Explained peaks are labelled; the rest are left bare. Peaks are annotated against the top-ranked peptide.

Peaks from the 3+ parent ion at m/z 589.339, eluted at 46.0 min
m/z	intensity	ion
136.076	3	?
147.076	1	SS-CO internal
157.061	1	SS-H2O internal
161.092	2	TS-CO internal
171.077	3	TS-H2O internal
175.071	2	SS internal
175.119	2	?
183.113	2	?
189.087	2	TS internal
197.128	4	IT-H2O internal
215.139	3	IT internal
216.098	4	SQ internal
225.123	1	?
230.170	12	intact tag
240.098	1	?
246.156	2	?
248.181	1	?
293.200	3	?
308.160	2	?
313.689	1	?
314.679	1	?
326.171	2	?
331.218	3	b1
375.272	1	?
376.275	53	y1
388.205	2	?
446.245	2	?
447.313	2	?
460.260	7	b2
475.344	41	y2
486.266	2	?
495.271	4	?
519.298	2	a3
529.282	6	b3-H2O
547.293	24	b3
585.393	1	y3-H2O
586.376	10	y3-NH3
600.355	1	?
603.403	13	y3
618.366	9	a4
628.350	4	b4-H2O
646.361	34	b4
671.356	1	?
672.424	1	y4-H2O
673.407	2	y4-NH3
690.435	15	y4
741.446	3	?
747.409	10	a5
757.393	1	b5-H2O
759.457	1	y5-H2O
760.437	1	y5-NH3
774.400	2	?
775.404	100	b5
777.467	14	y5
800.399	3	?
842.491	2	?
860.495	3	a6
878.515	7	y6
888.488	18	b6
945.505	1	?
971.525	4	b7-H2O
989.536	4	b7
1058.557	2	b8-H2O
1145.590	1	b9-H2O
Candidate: [TMT6plex]-TESVEITSSQVK[TMT6plex]
Match confidence: 0.99
PTMs: a TMT 6/10/11-plex tag on the N-terminus and a TMT 6/10/11-plex tag on K12
Molecular formula: C70[13C]8H134N16[15N]2O27
Explained intensity: 90%
Bond coverage: 11 of 11
Source protein: Protein Obscurin (Obsc, A8DYP0)
Organism: Drosophila melanogaster
Precursor neutral mass: 1764.995 Da
Order not shown by the fragments: none

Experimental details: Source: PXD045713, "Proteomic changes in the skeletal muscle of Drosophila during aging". This sample is of Drosophila melanogaster origin. Experimental condition: run type: fraction series; strain: w1118; material: thorax (skeletal muscle), male; mixed conditions: age 1 week and 8 weeks; fraction: 8. The protease here was trypsin. Tandem mass spectra were obtained on Orbitrap Fusion by means of HCD fragmentation.